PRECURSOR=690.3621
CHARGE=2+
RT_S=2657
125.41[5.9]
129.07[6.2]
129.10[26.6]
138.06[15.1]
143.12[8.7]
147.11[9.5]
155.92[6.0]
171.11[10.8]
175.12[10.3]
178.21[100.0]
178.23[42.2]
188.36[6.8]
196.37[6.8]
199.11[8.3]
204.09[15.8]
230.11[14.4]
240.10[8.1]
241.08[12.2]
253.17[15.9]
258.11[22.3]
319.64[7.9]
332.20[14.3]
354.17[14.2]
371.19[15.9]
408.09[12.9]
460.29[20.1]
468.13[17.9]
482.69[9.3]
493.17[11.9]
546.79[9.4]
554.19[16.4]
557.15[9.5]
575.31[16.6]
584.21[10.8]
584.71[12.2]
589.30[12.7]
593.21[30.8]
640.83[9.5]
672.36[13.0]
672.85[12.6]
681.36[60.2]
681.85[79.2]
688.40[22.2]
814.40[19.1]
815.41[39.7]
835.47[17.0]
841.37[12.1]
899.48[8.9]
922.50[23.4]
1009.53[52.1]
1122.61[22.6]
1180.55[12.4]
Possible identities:
* QELSSFIDKGQK - 0.99
Precursor mass error: +0.3 ppm
Matched intensity: 45%
Cleavages seen: 9 of 11
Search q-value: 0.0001
Neutral mass: 1378.710 Da
Fragment assignments:
129.10 → y1-H2O
147.11 → y1
230.11 → a2
240.10 → b2-H2O
241.08 → b2-NH3
258.11 → b2
332.20 → y3
354.17 → b3-NH3
371.19 → b3
460.29 → y4
575.31 → y5
681.36 → prec-H2O²⁺
681.85 → prec-NH3²⁺
688.40 → y6
835.47 → y7
922.50 → y8
1009.53 → y9
1122.61 → y10

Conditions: This one is from Macaca mulatta. Digestion of the proteins employed trypsin. How were the spectra acquired? On Orbitrap Fusion Lumos, using HCD.